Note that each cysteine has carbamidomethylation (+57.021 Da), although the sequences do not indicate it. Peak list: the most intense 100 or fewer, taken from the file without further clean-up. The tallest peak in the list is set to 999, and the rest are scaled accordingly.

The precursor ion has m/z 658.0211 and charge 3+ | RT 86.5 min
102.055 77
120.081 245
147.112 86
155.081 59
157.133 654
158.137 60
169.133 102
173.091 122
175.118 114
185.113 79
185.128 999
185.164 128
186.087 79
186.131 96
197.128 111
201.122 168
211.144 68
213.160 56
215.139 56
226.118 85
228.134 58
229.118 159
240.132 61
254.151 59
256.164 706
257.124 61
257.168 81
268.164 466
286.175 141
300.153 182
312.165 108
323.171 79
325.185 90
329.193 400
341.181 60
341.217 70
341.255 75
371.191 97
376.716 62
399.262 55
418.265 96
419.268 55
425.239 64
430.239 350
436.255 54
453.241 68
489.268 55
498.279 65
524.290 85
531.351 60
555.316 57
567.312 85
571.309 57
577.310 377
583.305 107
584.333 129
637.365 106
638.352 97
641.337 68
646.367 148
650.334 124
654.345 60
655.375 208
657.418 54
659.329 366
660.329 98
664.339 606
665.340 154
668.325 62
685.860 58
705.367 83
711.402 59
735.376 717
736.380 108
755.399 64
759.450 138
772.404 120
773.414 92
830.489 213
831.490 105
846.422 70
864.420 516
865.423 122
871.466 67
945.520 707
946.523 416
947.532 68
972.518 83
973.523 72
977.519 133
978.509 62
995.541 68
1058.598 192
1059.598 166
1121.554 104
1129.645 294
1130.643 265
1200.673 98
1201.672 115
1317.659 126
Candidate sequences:
1) ATLINAAPVGSLEASFTPGR: 0.99
Modifications: none; Chemical formula: C87H142N24O28; Precursor error: -0.5 ppm; Explained intensity: 40%; Bonds covered: 14 of 19; From protein: Lipoxygenase (AXG93_4776s1140, A0A176VTJ9); Organism: Marchantia polymorpha; Neutral mass: 1971.041 Da
What each peak is:
102.06 immonium E
120.08 immonium F
155.08 b2-H2O
173.09 b2
175.12 y1
240.13 AAP internal
254.15 PVG internal
257.12 NAA internal
268.16 b3-H2O
286.18 b3
312.17 y3-NH3
325.19 APVG internal
329.19 y3
341.18 PVGS internal
341.22 LIN internal
399.26 b4
430.24 y4
567.31 b6-NH3
577.31 y5
583.31 PVGSLE internal
584.33 b6
637.37 b7-H2O
638.35 b7-NH3
650.33 y13-H2O 2+
655.38 b7
664.34 y6
665.34 y6 isotope
685.86 y14-H2O 2+
735.38 y7
736.38 y7 isotope
864.42 y8
865.42 y8 isotope
978.51 b11-NH3
995.54 b11
1121.55 y11
1317.66 y13

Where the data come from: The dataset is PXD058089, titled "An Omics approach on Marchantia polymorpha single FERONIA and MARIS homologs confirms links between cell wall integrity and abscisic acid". Source organism: Marchantia polymorpha. Digest: trypsin. Peptides were fragmented with HCD and the spectra were recorded on Q Exactive Plus.